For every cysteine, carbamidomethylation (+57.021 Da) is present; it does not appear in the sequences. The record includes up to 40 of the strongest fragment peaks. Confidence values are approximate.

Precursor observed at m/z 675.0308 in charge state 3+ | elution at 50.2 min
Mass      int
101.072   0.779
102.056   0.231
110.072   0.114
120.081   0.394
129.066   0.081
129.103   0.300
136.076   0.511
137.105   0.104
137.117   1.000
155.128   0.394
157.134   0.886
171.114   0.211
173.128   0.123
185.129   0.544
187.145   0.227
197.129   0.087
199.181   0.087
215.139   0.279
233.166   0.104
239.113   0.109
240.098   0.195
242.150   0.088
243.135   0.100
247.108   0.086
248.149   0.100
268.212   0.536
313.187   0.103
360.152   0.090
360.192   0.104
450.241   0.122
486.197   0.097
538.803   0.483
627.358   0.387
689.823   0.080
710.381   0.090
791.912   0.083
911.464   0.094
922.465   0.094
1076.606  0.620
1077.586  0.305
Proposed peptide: ALQQYTLEPSEK[Label:13C(6)15N(2)]PFDLK[Label:13C(6)15N(2)]
Confidence in the match: secure, 99%
PTMs: a heavy SILAC label on K12 and a heavy SILAC label on K17; Calculated monoisotopic mass: 2022.0645 Da; Precursor mass error: +3.0 ppm; Explained intensity: 77%; Cleavages seen: 8 of 16; From protein: Coatomer subunit gamma-1 (COPG1, Q9Y678); Neutral mass: 2022.071 Da
What each peak is:
101.072,immonium Q
102.056,immonium E
120.081,immonium F
136.076,immonium Y
137.117,y_1-H2O
155.128,y_1
157.134,a_2
185.129,b_2
187.145,internal TL-CO
197.129,internal TL-H2O
215.139,internal TL
242.150,internal LQ
243.135,internal LE
268.212,y_2
313.187,b_3
450.241,internal PSEK[Label:13C(6)15N(2)]
538.803,y_9++
627.358,y_5
710.381,y_12++
791.912,y_13++
911.464,y_15-NH3++
1076.606,y_9

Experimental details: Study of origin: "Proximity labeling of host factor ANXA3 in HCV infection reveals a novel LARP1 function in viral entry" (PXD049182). Sample details: organism: Homo sapiens; hepatitis C virus; strain: Huh7.5; material: cell lysate streptavidin pull-down; extract: biotinylated proteins, streptavidin enrichment, in-gel trypsin digest. The enzyme used for digestion was trypsin. The peptide ions were fragmented by HCD; the mass spectrometer was Q Exactive.